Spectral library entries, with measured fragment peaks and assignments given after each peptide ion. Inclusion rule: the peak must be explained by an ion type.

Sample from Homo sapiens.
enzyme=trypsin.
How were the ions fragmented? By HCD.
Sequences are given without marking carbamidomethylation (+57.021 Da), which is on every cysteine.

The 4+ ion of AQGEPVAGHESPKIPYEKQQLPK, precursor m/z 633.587
101.07 11 Imm-Q
102.06 14 Imm-E
110.07 33 Imm-H
129.10 100 y1-18
130.09 13 y1-17
136.08 65 Imm-Y
147.11 27 y1
183.08 80 b2-17
200.10 72 b2
226.15 67 y2-18
240.10 12 b3-17
244.17 95 y2
257.12 29 b3
266.12 8 internal AGH
268.17 10 internal PVA
284.12 12 internal GEP
324.13 9 internal GHE
357.25 9 y3
390.17 15 internal PYE
395.16 15 internal AGHE
462.25 13 internal PVAGH
498.30 8 internal KQQL
508.78 16 y8-17^2
517.29 8 y8^2
518.26 11 internal PYEK
565.81 75 y9^2
591.29 18 internal PVAGHE
613.37 10 y5
646.32 11 internal PYEKQ
650.69 12 y17^3
716.06 10 y19^3
716.39 21 y19^3 isotope
741.47 18 y6
774.38 17 internal PYEKQQ
870.51 17 y7
940.01 11 y16^2
1016.55 14 y8-17
1033.57 21 y8
1130.62 76 y9
Assignment confidence: almost certain

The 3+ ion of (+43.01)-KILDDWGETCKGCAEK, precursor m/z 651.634
147.11 100 y1
159.09 89 Imm-W
172.11 26 b1
257.20 15 a2
258.14 31 y2-18
267.18 16 b2-18
268.16 19 b2-17
276.16 16 y2
285.19 30 b2
344.15 27 internal LDD
347.19 18 y3
381.25 12 b3-17
417.14 6 internal DDW
418.14 11 internal GCAE
474.16 10 internal DDWG
496.28 15 b4-17
507.23 14 y4
546.24 10 y5-18
564.25 77 y5
570.24 19 y10^2
654.78 20 y11-17^2
663.28 36 y11^2
692.34 36 y6
720.80 16 y12^2
778.31 33 y13^2
834.86 25 y14^2
835.35 38 y7-17
852.37 34 y7
953.42 48 y8
1082.46 16 y9
1139.48 51 y10
Assignment confidence: almost certain